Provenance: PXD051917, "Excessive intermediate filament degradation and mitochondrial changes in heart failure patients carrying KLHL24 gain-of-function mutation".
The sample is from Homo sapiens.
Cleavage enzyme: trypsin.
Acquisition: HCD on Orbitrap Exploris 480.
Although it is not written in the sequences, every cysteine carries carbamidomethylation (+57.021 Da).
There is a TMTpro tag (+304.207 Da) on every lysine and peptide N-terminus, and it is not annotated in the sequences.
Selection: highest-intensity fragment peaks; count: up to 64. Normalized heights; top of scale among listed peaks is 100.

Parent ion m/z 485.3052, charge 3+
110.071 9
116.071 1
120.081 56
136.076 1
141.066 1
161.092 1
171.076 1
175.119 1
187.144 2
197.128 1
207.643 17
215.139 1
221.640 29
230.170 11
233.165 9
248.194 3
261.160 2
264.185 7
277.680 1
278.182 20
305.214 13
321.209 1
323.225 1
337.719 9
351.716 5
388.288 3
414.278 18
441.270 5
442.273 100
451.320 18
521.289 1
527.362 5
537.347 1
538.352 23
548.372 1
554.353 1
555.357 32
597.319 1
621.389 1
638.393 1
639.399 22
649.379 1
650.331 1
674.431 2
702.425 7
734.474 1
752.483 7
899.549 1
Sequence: HLFLTSK
Conf.: fairly confident, 85%
Modifications: only the fixed ones; Precursor error: -0.8 ppm; Bonds covered: 6 of 6; Order taken from the database: none
Ions assigned: 110.071 Imm-H | 120.081 Imm-F | 187.144 int(LT-CO) | 197.128 int(LT-H2O) | 215.139 int(LT) | 221.640 b1++ | 233.165 int(LF-CO) | 261.160 int(LF) | 278.182 b2++ | 305.214 whole tag | 351.716 b3++ | 414.278 a1 | 441.270 y5-H2O++ | 442.273 b1 | 451.320 y1 | 527.362 a2 | 537.347 b2-H2O | 538.352 y2 | 555.357 b2 | 621.389 y3-H2O | 639.399 y3 | 674.431 a3 | 702.425 b3 | 734.474 y4-H2O | 752.483 y4 | 899.549 y5